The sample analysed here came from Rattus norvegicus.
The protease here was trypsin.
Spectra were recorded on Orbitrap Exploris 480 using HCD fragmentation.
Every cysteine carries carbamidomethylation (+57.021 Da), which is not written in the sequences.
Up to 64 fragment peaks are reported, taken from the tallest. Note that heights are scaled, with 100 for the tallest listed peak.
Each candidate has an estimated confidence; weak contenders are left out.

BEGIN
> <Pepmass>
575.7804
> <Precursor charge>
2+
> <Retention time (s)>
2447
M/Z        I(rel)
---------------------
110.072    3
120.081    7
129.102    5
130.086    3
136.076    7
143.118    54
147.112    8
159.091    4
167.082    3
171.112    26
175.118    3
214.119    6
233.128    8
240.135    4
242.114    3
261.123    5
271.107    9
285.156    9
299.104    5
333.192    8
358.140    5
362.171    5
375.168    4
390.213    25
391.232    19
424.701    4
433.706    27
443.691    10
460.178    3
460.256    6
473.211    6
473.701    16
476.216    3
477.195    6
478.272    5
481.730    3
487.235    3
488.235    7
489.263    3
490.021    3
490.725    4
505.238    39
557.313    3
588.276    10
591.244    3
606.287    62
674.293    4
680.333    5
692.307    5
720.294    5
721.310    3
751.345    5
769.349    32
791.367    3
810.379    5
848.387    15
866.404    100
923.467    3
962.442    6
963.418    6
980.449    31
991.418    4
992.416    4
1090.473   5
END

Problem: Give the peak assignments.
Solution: y1 (147.112); y2 (333.192); y3 (390.213); y4 (505.238); y5 (606.287); y6 (769.349); y7 (866.404); y7++ (433.706); y8 (980.449); y8++ (490.725); b2 (171.112); b3 (285.156); y1-H2O (129.102); y1-NH3 (130.086); y5-H2O (588.276); y6-H2O (751.345); y7-H2O (848.387); y7-H2O++ (424.701); y8-H2O (962.442); y8-NH3 (963.418); a2 (143.118); internal VN (214.119); internal PY-CO (233.128); internal PY (261.123); internal PYT (362.171); internal NPY (375.168); internal TN(deam)GW (460.178); internal NPYT (476.216); internal PYTN(deam) (477.195); internal PYTN(deam)GW (720.294); Y immonium (136.076); W immonium (159.091)

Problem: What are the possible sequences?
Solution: AVNPYTN(deam)GWK (secure)

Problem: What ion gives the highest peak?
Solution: The annotation at m/z 866.404 is y7, which stands for the last 7 residues (PYTNGWK), charge 1+.

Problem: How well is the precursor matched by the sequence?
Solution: That is an error of +0.7 ppm, since the calculated m/z is 575.7800.

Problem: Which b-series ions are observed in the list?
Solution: b2 and b3.